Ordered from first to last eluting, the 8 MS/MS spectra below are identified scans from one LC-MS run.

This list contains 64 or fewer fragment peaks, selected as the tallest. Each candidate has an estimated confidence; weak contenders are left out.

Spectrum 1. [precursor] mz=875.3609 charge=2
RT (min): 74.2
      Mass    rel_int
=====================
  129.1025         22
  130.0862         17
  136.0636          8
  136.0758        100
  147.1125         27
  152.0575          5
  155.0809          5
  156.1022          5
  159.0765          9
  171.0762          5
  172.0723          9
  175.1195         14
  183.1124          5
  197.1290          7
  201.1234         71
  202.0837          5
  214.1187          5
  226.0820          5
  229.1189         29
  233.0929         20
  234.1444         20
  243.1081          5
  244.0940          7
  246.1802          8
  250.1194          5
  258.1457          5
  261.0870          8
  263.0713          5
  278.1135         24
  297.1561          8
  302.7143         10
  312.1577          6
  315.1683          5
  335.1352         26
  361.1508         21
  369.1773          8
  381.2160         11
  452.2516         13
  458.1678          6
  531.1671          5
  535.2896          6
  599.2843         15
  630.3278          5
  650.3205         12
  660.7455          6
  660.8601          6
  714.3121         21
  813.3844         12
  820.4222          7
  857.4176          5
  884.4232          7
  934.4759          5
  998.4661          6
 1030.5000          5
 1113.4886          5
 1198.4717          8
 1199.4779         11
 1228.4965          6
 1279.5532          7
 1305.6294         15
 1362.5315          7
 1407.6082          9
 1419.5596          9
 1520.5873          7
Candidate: YNGADDDNAVDM(+15.99)AFSK with an M+1 precursor
Assignment confidence: high
Alternatives: none
Elemental formula: C72H105N19O30S
Protein match: DNA topoisomerase 2 top-2 (top-2, Q23670)
Precursor neutral mass: 1748.707 Da (M+1 peak)
Residues the ladder does not order: Y1-N2, A4-D6
Explained peaks: 129.1025 -> y1-H2O, 130.0862 -> y1-NH3, 136.0758 -> imm. Y, 147.1125 -> y1, 172.0723 -> internal-NG, 234.1444 -> y2, 243.1081 -> internal-NGA, 244.0940 -> internal-GAD, 250.1194 -> a2, 261.0870 -> b2-NH3, 263.0713 -> internal-DM(+15.99), 278.1135 -> b2, 335.1352 -> b3, 381.2160 -> y3, 452.2516 -> y4, 535.2896 -> y5-CH4SO, 599.2843 -> y5, 714.3121 -> y6, 813.3844 -> y7, 820.4222 -> y8-CH4SO, 884.4232 -> y8, 998.4661 -> y9, 1113.4886 -> y10, 1407.6082 -> y14-CH4SO

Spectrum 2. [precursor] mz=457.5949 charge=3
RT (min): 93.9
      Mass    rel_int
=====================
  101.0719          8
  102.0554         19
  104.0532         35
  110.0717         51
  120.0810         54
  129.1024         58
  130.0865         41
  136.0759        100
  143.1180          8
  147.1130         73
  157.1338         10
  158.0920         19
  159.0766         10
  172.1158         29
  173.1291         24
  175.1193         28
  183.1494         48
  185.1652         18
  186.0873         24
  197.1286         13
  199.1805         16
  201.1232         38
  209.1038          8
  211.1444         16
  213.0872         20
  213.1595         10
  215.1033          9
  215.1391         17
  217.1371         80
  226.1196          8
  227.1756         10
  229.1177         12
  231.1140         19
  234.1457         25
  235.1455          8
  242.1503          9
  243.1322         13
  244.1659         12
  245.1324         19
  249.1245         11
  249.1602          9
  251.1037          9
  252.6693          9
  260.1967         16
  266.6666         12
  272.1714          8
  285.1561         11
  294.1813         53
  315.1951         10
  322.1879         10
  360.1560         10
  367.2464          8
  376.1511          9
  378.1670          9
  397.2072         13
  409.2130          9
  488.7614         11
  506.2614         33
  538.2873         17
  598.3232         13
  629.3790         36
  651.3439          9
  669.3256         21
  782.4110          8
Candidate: PILAHSIELYSK
Assignment confidence: high
Alternatives: none
Elemental formula: C64H103N15O18
Precursor error: +1.7 ppm
Protein match: Dimethylglycine dehydrogenase, mitochondrial (CELE_Y37E3.17, A0A486WWC6)
Precursor neutral mass: 1369.763 Da
Residues the ladder does not order: P1-I2, L3-A4, S6-L9
Explained peaks: 102.0554 -> imm. E, 110.0717 -> imm. H, 129.1024 -> y1-H2O, 130.0865 -> y1-NH3, 136.0759 -> imm. Y, 147.1130 -> y1, 183.1494 -> a2, 211.1444 -> b2, 234.1457 -> y2, 266.6666 -> b5++, 322.1879 -> internal-LAH, 397.2072 -> y3, 488.7614 -> y8++

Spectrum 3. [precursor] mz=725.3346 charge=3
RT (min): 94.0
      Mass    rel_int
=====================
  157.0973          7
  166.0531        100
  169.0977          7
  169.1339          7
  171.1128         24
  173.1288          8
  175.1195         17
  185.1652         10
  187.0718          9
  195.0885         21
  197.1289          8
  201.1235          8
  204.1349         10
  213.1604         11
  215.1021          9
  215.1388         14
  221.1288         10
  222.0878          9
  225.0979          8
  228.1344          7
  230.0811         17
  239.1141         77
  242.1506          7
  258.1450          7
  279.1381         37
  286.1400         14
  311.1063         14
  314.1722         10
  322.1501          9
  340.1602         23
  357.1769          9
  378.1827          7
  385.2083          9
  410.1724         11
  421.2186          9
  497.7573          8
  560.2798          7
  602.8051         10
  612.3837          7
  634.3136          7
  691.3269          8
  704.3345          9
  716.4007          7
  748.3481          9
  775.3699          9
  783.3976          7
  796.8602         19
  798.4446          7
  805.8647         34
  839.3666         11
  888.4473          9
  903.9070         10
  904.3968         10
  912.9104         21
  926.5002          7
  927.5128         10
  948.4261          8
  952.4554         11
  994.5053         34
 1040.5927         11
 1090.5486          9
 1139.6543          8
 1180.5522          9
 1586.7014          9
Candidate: THTVTSGVAHGAFDNDVDALM(+15.99)
Assignment confidence: high
Alternatives: none
Elemental formula: C91H140N26O34S
Precursor error: +3.4 ppm
Protein match: Propionyl-CoA carboxylase beta chain, mitochondrial (pccb-1, Q20676)
Precursor neutral mass: 2172.982 Da
Peptide ends: one end was not made by the enzyme
Residues the ladder does not order: T1-H2, V4-V8, A9-A12, F13-D14, V17-D18
Explained peaks: 157.0973 -> internal-GV, 166.0531 -> y1, 171.1128 -> internal-VA, 173.1288 -> internal-TV-CO, 187.0718 -> internal-DA, 195.0885 -> internal-HG, 201.1235 -> internal-TV, 215.1021 -> internal-DV, 215.1388 -> y2-CH4SO, 228.1344 -> internal-GVA, 239.1141 -> b2, 279.1381 -> y2, 286.1400 -> internal-VDA, 322.1501 -> b3-H2O, 340.1602 -> b3, 421.2186 -> b4-H2O, 560.2798 -> b12++, 691.3269 -> b14++, 748.3481 -> b15++, 783.3976 -> b8, 796.8602 -> b16-H2O++, 805.8647 -> b16++, 903.9070 -> b18-H2O++, 904.3968 -> b18-NH3++, 912.9104 -> b18++, 948.4261 -> b19++

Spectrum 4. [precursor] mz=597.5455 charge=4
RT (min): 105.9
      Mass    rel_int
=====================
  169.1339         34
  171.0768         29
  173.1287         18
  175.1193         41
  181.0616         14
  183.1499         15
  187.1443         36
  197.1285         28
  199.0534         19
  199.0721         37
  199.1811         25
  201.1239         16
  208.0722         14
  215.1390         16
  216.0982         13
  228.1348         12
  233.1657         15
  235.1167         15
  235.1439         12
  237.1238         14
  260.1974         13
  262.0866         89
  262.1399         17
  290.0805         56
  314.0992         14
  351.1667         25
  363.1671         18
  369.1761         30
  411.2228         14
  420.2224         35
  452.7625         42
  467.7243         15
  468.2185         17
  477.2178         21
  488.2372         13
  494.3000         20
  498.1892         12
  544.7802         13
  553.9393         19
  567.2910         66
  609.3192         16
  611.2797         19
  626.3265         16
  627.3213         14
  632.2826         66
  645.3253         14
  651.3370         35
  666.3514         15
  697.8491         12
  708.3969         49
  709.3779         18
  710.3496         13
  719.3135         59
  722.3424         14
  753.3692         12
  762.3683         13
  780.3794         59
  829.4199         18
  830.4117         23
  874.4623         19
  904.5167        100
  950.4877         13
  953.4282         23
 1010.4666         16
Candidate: QSDANLVHQLLTNPHSPAQ(+0.98)C(+57.02)R
Assignment confidence: fairly high
Alternatives: none
Elemental formula: C99H159N33O34S
Precursor error: +3.4 ppm
Protein match: Neprilysin (nep-22, Q22763)
Precursor neutral mass: 2386.153 Da
Residues the ladder does not order: Q1-S2, D3-V7, H8-Q9, L10-N13, P14-H15, P17-C20
Explained peaks: 175.1193 -> y1, 199.0721 -> b2-NH3, 216.0982 -> b2, 314.0992 -> b3-NH3, 477.2178 -> y8++, 488.2372 -> b9-H2O++, 544.7802 -> b10-H2O++, 553.9393 -> y14+++, 611.2797 -> b6-H2O, 632.2826 -> y5, 697.8491 -> y12++, 710.3496 -> b7-H2O, 719.3135 -> y6, 753.3692 -> y13-NH3++, 830.4117 -> y14++, 953.4282 -> y8

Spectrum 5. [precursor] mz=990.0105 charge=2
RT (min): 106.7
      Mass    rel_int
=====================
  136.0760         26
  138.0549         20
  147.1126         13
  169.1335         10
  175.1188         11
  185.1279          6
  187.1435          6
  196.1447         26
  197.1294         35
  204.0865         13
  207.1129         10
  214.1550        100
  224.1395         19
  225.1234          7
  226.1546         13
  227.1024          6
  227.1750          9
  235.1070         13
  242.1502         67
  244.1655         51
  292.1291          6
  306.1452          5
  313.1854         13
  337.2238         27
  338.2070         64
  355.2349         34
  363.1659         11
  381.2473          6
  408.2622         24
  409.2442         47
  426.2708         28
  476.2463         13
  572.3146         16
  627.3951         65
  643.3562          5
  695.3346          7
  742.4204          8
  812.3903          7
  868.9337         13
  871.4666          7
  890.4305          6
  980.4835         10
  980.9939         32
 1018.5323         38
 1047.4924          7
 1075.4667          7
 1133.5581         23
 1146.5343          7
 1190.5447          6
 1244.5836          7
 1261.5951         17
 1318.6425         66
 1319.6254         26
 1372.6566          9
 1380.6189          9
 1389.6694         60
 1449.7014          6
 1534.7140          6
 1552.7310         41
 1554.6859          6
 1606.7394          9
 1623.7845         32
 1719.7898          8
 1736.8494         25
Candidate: QILAYAGQDFEDNRIPK with an M+1 precursor
Assignment confidence: high
Alternatives: none
Elemental formula: C88H136N24O28
Protein match: Probable glutathione S-transferase 7 (gst-7, P91253)
Precursor neutral mass: 1978.006 Da (M+1 peak)
Residues the ladder does not order: Q1-I2, G7-Q8, N13-I15
Explained peaks: 136.0760 -> imm. Y, 147.1126 -> y1, 185.1279 -> internal-LA, 207.1129 -> internal-AY-CO, 214.1550 -> a2, 224.1395 -> b2-H2O, 225.1234 -> b2-NH3, 226.1546 -> y2-H2O, 227.1750 -> internal-IL, 235.1070 -> internal-AY, 242.1502 -> b2, 244.1655 -> y2, 292.1291 -> internal-YAG, 306.1452 -> internal-AYA, 337.2238 -> b3-H2O, 338.2070 -> b3-NH3, 355.2349 -> b3, 363.1659 -> internal-AYAG, 408.2622 -> b4-H2O, 409.2442 -> b4-NH3, 426.2708 -> b4, 572.3146 -> b5-NH3, 627.3951 -> y5, 695.3346 -> y12++, 742.4204 -> y6, 812.3903 -> y14++, 868.9337 -> y15++, 871.4666 -> y7, 980.4835 -> prec-H2O++, 980.9939 -> prec-NH3++, 1018.5323 -> y8, 1133.5581 -> y9, 1244.5836 -> y10-NH3, 1318.6425 -> y11, 1372.6566 -> y12-NH3, 1389.6694 -> y12, 1534.7140 -> y13-H2O, 1552.7310 -> y13, 1606.7394 -> y14-NH3, 1623.7845 -> y14, 1736.8494 -> y15

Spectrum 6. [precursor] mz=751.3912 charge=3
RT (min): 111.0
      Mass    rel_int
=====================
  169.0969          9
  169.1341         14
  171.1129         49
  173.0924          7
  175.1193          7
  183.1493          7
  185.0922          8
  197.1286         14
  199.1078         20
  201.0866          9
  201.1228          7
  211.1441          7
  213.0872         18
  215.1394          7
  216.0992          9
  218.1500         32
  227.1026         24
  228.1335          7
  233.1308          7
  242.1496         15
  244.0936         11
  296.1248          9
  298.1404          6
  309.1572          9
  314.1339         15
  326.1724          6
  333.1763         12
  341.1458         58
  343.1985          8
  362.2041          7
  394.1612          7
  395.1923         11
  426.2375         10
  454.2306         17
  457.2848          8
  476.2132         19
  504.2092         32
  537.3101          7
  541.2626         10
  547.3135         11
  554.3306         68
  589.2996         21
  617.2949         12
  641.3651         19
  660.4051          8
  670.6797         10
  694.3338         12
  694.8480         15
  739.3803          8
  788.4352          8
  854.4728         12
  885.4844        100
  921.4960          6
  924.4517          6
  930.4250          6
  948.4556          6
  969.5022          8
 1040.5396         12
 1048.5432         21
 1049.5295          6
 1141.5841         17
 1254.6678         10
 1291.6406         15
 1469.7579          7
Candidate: AVAPESVQSQLTADGHLTIDAK with an M+1 precursor
Assignment confidence: fairly high
Alternatives: none
Elemental formula: C96H159N27O35
Protein match: SHSP domain-containing protein (CELE_Y55F3BR.6, A0A1I6CMC9)
Precursor neutral mass: 2251.152 Da (M+1 peak)
Residues the ladder does not order: A1-V2, P4-Q8, S9-Q10, G15-L17, T18-I19, A21-K22
Explained peaks: 171.1129 -> b2, 201.1228 -> y2-NH3, 218.1500 -> y2, 242.1496 -> b3, 244.0936 -> internal-ADG, 296.1248 -> internal-PES-H2O, 298.1404 -> internal-APE, 314.1339 -> internal-PES, 333.1763 -> y3, 343.1985 -> internal-QLT, 541.2626 -> internal-PESVQ, 547.3135 -> y5, 670.6797 -> y19+++, 854.4728 -> y8, 969.5022 -> y9, 1040.5396 -> y10, 1141.5841 -> y11, 1254.6678 -> y12, 1469.7579 -> y14

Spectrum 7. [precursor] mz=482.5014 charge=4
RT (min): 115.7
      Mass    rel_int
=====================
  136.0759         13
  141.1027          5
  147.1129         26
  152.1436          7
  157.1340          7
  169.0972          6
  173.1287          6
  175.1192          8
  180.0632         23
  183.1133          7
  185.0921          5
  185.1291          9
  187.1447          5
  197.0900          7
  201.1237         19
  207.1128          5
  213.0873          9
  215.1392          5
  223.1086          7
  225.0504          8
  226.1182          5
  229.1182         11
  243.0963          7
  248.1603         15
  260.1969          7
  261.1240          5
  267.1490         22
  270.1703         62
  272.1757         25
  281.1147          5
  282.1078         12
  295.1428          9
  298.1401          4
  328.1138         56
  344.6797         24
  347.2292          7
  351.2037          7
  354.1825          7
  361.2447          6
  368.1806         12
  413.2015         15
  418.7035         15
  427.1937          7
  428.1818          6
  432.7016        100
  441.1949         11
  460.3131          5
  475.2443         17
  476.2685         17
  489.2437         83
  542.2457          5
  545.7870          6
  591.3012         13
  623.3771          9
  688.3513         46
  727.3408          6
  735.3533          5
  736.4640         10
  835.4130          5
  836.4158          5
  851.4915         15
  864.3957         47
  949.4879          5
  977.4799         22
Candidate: HGDRTPAELLFPDDITK with an M+2 precursor
Assignment confidence: high
Alternatives: none
Elemental formula: C85H133N23O28
Protein match: Putative acid phosphatase 5 (pho-5, Q10944)
Precursor neutral mass: 1925.976 Da (M+2 peak)
Residues the ladder does not order: H1-A7
Explained peaks: 141.1027 -> internal-PA-CO, 147.1129 -> y1, 169.0972 -> internal-PA, 185.0921 -> internal-PD-CO, 187.1447 -> internal-IT-CO, 201.1237 -> internal-DI-CO, 213.0873 -> internal-PD, 215.1392 -> internal-IT, 229.1182 -> internal-DI, 248.1603 -> y2, 298.1401 -> internal-PAE, 328.1138 -> internal-PDD, 344.6797 -> y6++, 361.2447 -> y3, 368.1806 -> b7++, 432.7016 -> b8++, 441.1949 -> internal-PDDI, 476.2685 -> y4, 489.2437 -> b9++, 542.2457 -> internal-PDDIT, 545.7870 -> b10++, 591.3012 -> y5, 688.3513 -> y6, 735.3533 -> b7, 835.4130 -> y7, 836.4158 -> y7 M+1, 864.3957 -> b8, 949.4879 -> a9, 977.4799 -> b9

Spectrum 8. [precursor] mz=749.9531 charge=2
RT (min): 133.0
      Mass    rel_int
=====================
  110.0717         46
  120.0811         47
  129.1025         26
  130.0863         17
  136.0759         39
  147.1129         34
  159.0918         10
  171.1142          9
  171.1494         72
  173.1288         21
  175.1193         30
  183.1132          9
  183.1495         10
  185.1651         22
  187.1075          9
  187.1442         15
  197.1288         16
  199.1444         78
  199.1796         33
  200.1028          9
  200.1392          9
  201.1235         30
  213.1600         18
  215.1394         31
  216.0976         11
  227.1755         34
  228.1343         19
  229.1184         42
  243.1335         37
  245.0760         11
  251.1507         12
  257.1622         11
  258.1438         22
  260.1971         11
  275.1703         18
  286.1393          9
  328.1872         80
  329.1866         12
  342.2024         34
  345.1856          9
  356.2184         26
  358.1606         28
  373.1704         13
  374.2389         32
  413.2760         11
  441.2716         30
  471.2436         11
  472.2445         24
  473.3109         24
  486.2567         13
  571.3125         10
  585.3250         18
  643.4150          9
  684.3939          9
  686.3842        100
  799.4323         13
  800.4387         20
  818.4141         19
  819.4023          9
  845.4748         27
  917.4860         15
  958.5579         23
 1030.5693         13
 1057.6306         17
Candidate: VVEIVLSDAVVVQK with an M+1 precursor
Assignment confidence: high
Alternatives: none
Elemental formula: C68H120N16O21
Protein match: Staphylococcal nuclease domain-containing protein 1 (tsn-1, Q19328)
Precursor neutral mass: 1497.892 Da (M+1 peak)
Residues the ladder does not order: S7-D8, A9-V10
Explained peaks: 129.1025 -> y1-H2O, 130.0863 -> y1-NH3, 147.1129 -> y1, 171.1494 -> a2, 199.1444 -> b2, 257.1622 -> y2-H2O, 258.1438 -> y2-NH3, 275.1703 -> y2, 286.1393 -> internal-DAV, 328.1872 -> b3, 342.2024 -> internal-VEI, 373.1704 -> internal-SDAV, 374.2389 -> y3, 413.2760 -> a4, 441.2716 -> b4, 473.3109 -> y4, 643.4150 -> y6, 845.4748 -> y8, 958.5579 -> y9, 1057.6306 -> y10

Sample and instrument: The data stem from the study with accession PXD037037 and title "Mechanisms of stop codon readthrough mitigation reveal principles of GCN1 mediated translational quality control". The study's record names Caenorhabditis elegans and Homo sapiens. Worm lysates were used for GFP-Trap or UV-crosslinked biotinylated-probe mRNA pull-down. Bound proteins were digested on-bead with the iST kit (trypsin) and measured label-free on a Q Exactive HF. The enzyme used for digestion was trypsin. Run on Q Exactive HF, fragmented with HCD.